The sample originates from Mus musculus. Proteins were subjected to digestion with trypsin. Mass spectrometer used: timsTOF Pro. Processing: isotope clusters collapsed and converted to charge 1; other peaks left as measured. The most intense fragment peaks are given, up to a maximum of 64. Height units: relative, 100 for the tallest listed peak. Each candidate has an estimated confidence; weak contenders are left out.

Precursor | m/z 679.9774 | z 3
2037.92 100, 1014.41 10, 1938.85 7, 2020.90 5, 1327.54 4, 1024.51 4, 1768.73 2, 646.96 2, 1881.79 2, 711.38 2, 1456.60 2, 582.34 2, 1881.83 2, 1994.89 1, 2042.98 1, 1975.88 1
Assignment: VGLVQYNSDPTDEFFLR with a calcium ion in place of two protons (+37.947 Da); the site is not settled
Match probability: 40%
Other possibilities: none in contention
Measured neutral mass: 2036.910 Da
Peak assignments:
- y4+, 582.34
- y16+++, 646.96
- y5+, 711.38
- b9+, 1014.41
- y8+, 1024.51
- b12+, 1327.54
- b13+, 1456.60
- y14+, 1768.73
- y15+, 1881.83
- y16+, 1938.85
- precursor+, 2037.92